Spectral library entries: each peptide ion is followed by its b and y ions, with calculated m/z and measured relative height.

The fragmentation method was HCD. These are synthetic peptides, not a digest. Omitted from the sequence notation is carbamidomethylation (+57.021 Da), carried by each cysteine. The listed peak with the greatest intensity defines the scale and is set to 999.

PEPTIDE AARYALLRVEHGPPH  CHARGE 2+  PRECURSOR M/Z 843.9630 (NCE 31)
* 156.0768 | 629 (y1)
* 253.1295 | 373 (y2)
* 299.1826 | 749 (b3)
* 350.1823 | 999 (y3)
* 407.2037 | 828 (y4)
* 544.2626 | 978 (y5)
* 572.3353 | 302 (b10++)
* 640.8647 | 188 (b11++)
* 669.3755 | 478 (b12++)
* 717.9019 | 280 (b13++)
* 766.4282 | 246 (b14++)
* 772.3737 | 164 (y7)
* 772.9258 | 189 (y13++)
* 1143.6633 | 635 (b10)
* 1225.6801 | 194 (y11)
* 1337.7437 | 164 (b12)
* 1388.7433 | 433 (y12)

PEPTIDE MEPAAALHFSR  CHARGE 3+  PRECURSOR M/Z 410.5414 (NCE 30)
* 175.1190 | 151 (y1)
* 261.0904 | 426 (b2)
* 262.1510 | 175 (y2)
* 273.6428 | 398 (y4++)
* 330.1848 | 176 (y5++)
* 365.7034 | 242 (y6++)
* 401.2219 | 551 (y7++)
* 409.2194 | 684 (y3)
* 436.7405 | 717 (y8++)
* 485.2669 | 709 (y9++)
* 546.2783 | 999 (y4)
* 659.3624 | 546 (y5)
* 730.3995 | 606 (y6)
* 801.4366 | 915 (y7)
* 872.4737 | 716 (y8)

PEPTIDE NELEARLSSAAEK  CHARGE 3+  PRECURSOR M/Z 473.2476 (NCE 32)
* 147.1128 | 250 (y1)
* 244.0928 | 176 (b2)
* 276.1554 | 96 (y2)
* 347.1925 | 84 (y3)
* 357.1768 | 52 (b3)
* 357.1825 | 52 (b6++)
* 418.2296 | 46 (y4)
* 431.2431 | 45 (y8++)
* 466.7616 | 496 (y9++)
* 505.2617 | 98 (y5)
* 531.2829 | 999 (y10++)
* 536.2751 | 16 (b10++)
* 587.8250 | 825 (y11++)
* 592.2937 | 86 (y6)
* 652.3463 | 146 (y12++)
* 705.3777 | 43 (y7)
* 932.5160 | 14 (y9)
* 1061.5586 | 6 (y10)
* 1071.5430 | 6 (b10)

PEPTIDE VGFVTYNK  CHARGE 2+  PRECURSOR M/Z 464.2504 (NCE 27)
* 147.1128 | 40 (y1)
* 157.0972 | 198 (b2)
* 261.1557 | 180 (y2)
* 304.1656 | 235 (b3)
* 312.6712 | 7 (y5++)
* 386.2054 | 67 (y6++)
* 403.2340 | 15 (b4)
* 424.2191 | 137 (y3)
* 525.2667 | 673 (y4)
* 624.3351 | 459 (y5)
* 771.4036 | 352 (y6)
* 828.4250 | 999 (y7)

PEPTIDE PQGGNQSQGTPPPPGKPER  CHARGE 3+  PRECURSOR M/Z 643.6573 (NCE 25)
* 175.1190 | 11 (y1)
* 226.1186 | 41 (b2)
* 283.1401 | 5 (b3)
* 340.1616 | 4 (b4)
* 390.7218 | 52 (y7++)
* 401.2143 | 14 (y3)
* 439.2481 | 64 (y8++)
* 454.2045 | 9 (b5)
* 487.7745 | 999 (y9++)
* 538.2984 | 13 (y10++)
* 566.8091 | 8 (y11++)
* 582.2631 | 37 (b6)
* 669.2951 | 12 (b7)
* 674.3544 | 16 (y13++)
* 683.3835 | 42 (y6)
* 780.4363 | 90 (y7)
* 797.3536 | 20 (b8)
* 823.9159 | 8 (y16++)
* 852.4266 | 85 (y17++)
* 854.3751 | 24 (b9)
* 877.4890 | 114 (y8)
* 916.4559 | 19 (y18++)
* 955.4228 | 188 (b10)
* 974.5418 | 175 (y9)
* 1052.4756 | 6 (b11)
* 1132.6110 | 11 (y11)

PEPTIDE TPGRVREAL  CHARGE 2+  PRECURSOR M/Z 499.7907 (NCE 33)
* 132.1019 | 474 (y1)
* 199.1077 | 179 (b2)
* 203.1390 | 166 (y2)
* 334.2036 | 298 (b6++)
* 372.2298 | 97 (y6++)
* 398.7249 | 566 (b7++)
* 400.7405 | 180 (y7++)
* 412.2303 | 360 (b4)
* 434.2434 | 536 (b8++)
* 449.2669 | 999 (y8++)
* 488.2827 | 161 (y4)
* 587.3511 | 449 (y5)
* 800.4737 | 104 (y7)

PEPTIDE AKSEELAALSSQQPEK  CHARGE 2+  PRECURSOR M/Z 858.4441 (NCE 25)
* 147.1128 | 73 (y1)
* 200.1394 | 260 (b2)
* 287.1714 | 76 (b3)
* 373.2082 | 930 (y3)
* 416.2140 | 104 (b4)
* 501.2667 | 139 (y4)
* 544.2852 | 30 (b11++)
* 545.2566 | 187 (b5)
* 629.3253 | 87 (y5)
* 658.3406 | 429 (b6)
* 716.3574 | 365 (y6)
* 729.3777 | 470 (b7)
* 785.3914 | 53 (b15++)
* 800.4149 | 542 (b8)
* 803.3893 | 973 (y7)
* 822.9256 | 90 (y15++)
* 913.4989 | 637 (b9)
* 916.4734 | 727 (y8)
* 987.5106 | 967 (y9)
* 1000.5309 | 211 (b10)
* 1058.5476 | 999 (y10)
* 1087.5630 | 56 (b11)
* 1171.6317 | 374 (y11)
* 1215.6216 | 123 (b12)
* 1300.6743 | 239 (y12)
* 1343.6802 | 623 (b13)
* 1429.7169 | 125 (y13)
* 1516.7489 | 559 (y14)
* 1569.7755 | 61 (b15)

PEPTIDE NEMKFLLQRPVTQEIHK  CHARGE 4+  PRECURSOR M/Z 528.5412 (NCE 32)
* 147.1128 | 265 (y1)
* 199.1315 | 18 (y3++)
* 244.0928 | 233 (b2)
* 284.1717 | 317 (y2)
* 375.1333 | 76 (b3)
* 378.2060 | 40 (y6++)
* 397.2558 | 183 (y3)
* 412.5667 | 19 (y10+++)
* 438.7360 | 18 (b7++)
* 450.2614 | 80 (y11+++)
* 476.2665 | 28 (y8++)
* 487.9561 | 45 (y12+++)
* 503.2282 | 28 (b4)
* 526.2984 | 232 (y4)
* 536.9789 | 112 (y13+++)
* 554.3171 | 133 (y9++)
* 572.3030 | 41 (b14+++)
* 579.6772 | 167 (y14+++)
* 580.8159 | 35 (b9++)
* 618.3464 | 766 (y10++)
* 623.3574 | 216 (y15+++)
* 650.2966 | 146 (b5)
* 654.3569 | 147 (y5)
* 666.3715 | 233 (y16+++)
* 674.8884 | 999 (y11++)
* 678.8765 | 85 (b11++)
* 729.4003 | 57 (b12++)
* 731.4304 | 360 (y12++)
* 755.4046 | 55 (y6)
* 763.3807 | 117 (b6)
* 804.9647 | 545 (y13++)
* 857.9509 | 28 (b14++)
* 869.0121 | 54 (y14++)
* 951.5258 | 50 (y8)

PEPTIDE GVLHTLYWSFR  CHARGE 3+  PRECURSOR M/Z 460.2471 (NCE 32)
* 157.0972 | 96 (b2)
* 175.1190 | 180 (y1)
* 270.1812 | 40 (b3)
* 322.1874 | 115 (y2)
* 379.6847 | 31 (y5++)
* 407.2401 | 40 (b4)
* 409.2194 | 999 (y3)
* 508.2878 | 98 (b5)
* 555.2800 | 58 (y8++)
* 595.2987 | 767 (y4)
* 602.8111 | 82 (b10++)
* 611.8220 | 36 (y9++)
* 621.3719 | 308 (b6)
* 758.3621 | 172 (y5)
* 784.4352 | 170 (b7)
* 871.4461 | 73 (y6)
* 972.4938 | 203 (y7)

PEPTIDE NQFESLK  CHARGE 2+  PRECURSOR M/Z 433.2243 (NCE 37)
* 147.1128 | 999 (y1)
* 243.1088 | 156 (b2)
* 260.1969 | 399 (y2)
* 347.2289 | 798 (y3)
* 390.1772 | 26 (b3)
* 476.2715 | 678 (y4)
* 623.3399 | 371 (y5)
* 751.3985 | 18 (y6)

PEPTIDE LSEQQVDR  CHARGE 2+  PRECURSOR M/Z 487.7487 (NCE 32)
* 175.1190 | 278 (y1)
* 201.1234 | 222 (b2)
* 290.1459 | 219 (y2)
* 323.1694 | 36 (y5++)
* 330.1660 | 31 (b3)
* 387.6907 | 25 (y6++)
* 389.2143 | 211 (y3)
* 431.2067 | 40 (y7++)
* 517.2729 | 359 (y4)
* 645.3315 | 541 (y5)
* 774.3741 | 574 (y6)
* 861.4061 | 999 (y7)